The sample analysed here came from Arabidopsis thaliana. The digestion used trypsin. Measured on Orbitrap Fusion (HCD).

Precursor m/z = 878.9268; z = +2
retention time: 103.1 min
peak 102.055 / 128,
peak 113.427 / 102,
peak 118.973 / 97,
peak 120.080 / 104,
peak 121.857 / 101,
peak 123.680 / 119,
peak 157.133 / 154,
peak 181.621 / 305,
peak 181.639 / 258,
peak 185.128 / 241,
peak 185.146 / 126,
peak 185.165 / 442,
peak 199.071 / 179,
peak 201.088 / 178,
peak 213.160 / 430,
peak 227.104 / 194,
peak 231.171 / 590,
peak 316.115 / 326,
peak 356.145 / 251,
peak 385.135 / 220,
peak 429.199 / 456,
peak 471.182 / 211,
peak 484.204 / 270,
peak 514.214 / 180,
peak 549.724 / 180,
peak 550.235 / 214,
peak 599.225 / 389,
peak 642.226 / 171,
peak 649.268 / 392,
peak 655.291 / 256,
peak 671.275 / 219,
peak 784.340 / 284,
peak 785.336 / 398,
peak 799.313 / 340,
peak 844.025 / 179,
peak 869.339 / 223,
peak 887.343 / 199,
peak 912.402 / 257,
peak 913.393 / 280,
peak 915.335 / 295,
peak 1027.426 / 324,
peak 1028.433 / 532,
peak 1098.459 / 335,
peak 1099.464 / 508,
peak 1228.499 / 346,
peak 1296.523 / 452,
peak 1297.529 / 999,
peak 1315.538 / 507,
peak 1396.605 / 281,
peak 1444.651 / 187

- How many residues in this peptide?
  It contains 16 residues.

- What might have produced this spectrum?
  IAEDPEEQDAESVLVL (confidence 99%)

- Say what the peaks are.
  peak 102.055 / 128 [imm. E],
peak 113.427 / 102 [unknown],
peak 118.973 / 97 [unknown],
peak 120.080 / 104 [unknown],
peak 121.857 / 101 [unknown],
peak 123.680 / 119 [unknown],
peak 157.133 / 154 [a2],
peak 181.621 / 305 [unknown],
peak 181.639 / 258 [unknown],
peak 185.128 / 241 [b2],
peak 185.146 / 126 [unknown],
peak 185.165 / 442 [unknown],
peak 199.071 / 179 [unknown],
peak 201.088 / 178 [unknown],
peak 213.160 / 430 [y2-H2O],
peak 227.104 / 194 [unknown],
peak 231.171 / 590 [y2],
peak 316.115 / 326 [AED internal],
peak 356.145 / 251 [PEE internal],
peak 385.135 / 220 [unknown],
peak 429.199 / 456 [b4],
peak 471.182 / 211 [unknown],
peak 484.204 / 270 [PEEQ internal],
peak 514.214 / 180 [unknown],
peak 549.724 / 180 [unknown],
peak 550.235 / 214 [unknown],
peak 599.225 / 389 [unknown],
peak 642.226 / 171 [unknown],
peak 649.268 / 392 [unknown],
peak 655.291 / 256 [b6],
peak 671.275 / 219 [unknown],
peak 784.340 / 284 [b7],
peak 785.336 / 398 [unknown],
peak 799.313 / 340 [unknown],
peak 844.025 / 179 [unknown],
peak 869.339 / 223 [unknown],
peak 887.343 / 199 [unknown],
peak 912.402 / 257 [b8],
peak 913.393 / 280 [unknown],
peak 915.335 / 295 [unknown],
peak 1027.426 / 324 [b9],
peak 1028.433 / 532 [unknown],
peak 1098.459 / 335 [b10],
peak 1099.464 / 508 [unknown],
peak 1228.499 / 346 [unknown],
peak 1296.523 / 452 [b12-H2O],
peak 1297.529 / 999 [b12-NH3],
peak 1315.538 / 507 [unknown],
peak 1396.605 / 281 [unknown],
peak 1444.651 / 187 [unknown]

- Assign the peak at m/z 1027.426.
  That's b9 at m/z 1027.426, in other words the first 9 residues (IAEDPEEQD), charge 1+.